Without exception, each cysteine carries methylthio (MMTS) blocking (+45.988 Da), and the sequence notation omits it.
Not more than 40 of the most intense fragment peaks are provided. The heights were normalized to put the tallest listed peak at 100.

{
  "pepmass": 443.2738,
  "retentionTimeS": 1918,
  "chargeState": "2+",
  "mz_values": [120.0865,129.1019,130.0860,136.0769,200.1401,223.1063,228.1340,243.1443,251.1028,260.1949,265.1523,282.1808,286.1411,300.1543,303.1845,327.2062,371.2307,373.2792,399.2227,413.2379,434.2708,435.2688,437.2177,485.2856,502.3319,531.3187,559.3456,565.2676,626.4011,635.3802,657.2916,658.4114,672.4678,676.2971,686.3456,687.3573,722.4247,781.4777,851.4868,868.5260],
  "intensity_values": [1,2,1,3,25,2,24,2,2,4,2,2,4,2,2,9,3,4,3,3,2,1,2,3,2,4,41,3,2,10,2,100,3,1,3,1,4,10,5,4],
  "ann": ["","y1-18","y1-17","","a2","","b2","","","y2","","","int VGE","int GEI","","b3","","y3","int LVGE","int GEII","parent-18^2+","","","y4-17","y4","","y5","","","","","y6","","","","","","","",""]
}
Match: NLVGEIIK - confident, 99%
Chemical formula: C40H72N10O12; Theoretical neutral mass: 884.5331 Da; Explained intensity: 75%; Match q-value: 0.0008; From protein: Nucleoside diphosphate kinase (Tb11.01.7800, Q381H3); Location: 18-25; Organism: Trypanosoma brucei; Neutral mass: 884.533 Da

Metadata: Sample source (organism): Trypanosoma brucei. Sample details: genotype: PIH1D1 RNAi knockdown. Proteins were cut into peptides with trypsin. Recorded on TripleTOF 5600.